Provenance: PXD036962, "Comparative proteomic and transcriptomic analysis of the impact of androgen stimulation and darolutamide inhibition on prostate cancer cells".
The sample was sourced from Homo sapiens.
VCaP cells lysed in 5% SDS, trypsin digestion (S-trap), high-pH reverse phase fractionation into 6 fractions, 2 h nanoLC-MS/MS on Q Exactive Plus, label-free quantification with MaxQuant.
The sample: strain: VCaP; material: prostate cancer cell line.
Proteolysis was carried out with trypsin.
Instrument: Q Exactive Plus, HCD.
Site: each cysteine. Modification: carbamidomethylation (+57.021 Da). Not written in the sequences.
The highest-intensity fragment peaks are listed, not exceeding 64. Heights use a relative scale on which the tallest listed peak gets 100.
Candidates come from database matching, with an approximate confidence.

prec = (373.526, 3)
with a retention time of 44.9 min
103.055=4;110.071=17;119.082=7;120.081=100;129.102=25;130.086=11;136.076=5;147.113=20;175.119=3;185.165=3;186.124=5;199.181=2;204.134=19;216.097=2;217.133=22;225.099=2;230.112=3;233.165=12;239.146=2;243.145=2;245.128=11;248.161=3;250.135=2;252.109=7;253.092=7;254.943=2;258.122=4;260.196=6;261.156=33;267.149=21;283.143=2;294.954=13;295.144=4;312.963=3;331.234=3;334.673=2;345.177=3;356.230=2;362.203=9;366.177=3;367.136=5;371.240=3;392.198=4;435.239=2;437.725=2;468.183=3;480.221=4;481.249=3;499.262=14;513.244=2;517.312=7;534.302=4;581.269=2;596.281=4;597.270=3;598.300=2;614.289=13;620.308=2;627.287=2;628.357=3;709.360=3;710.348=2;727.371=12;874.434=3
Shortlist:
1) PFFIDHNTK: 0.99
Formula: C53H75N13O14
Theoretical neutral mass: 1117.5556 Da
Matched intensity: 68%
Cleavages seen: 7 of 8
Measured neutral mass: 1117.556 Da
Stretches of unproven order: P1-F2
Fragment matches:
103.055=4 ?;110.071=17 imm. H;119.082=7 ?;120.081=100 imm. F;129.102=25 y1-H2O+;130.086=11 y1-NH3+;136.076=5 ?;147.113=20 y1+;175.119=3 ?;185.165=3 ?;186.124=5 ?;199.181=2 ?;204.134=19 ?;216.097=2 internal NT;217.133=22 a2+;225.099=2 internal DH-CO;230.112=3 ?;233.165=12 ?;239.146=2 ?;243.145=2 ?;245.128=11 b2+;248.161=3 y2+;250.135=2 y4++;252.109=7 internal HN;253.092=7 internal DH;254.943=2 ?;258.122=4 ?;260.196=6 ?;261.156=33 ?;267.149=21 internal FF-CO;283.143=2 ?;294.954=13 ?;295.144=4 internal FF;312.963=3 ?;331.234=3 ?;334.673=2 ?;345.177=3 y3-NH3+;356.230=2 ?;362.203=9 y3+;366.177=3 internal IDH;367.136=5 internal DHN;371.240=3 ?;392.198=4 b3+;435.239=2 ?;437.725=2 y7++;468.183=3 internal DHNT;480.221=4 internal IDHN;481.249=3 y4-H2O+;499.262=14 y4+;513.244=2 internal FIDH;517.312=7 ?;534.302=4 ?;581.269=2 ?;596.281=4 y5-H2O+;597.270=3 ?;598.300=2 ?;614.289=13 y5+;620.308=2 b5+;627.287=2 ?;628.357=3 ?;709.360=3 y6-H2O+;710.348=2 y6-NH3+;727.371=12 y6+;874.434=3 y7+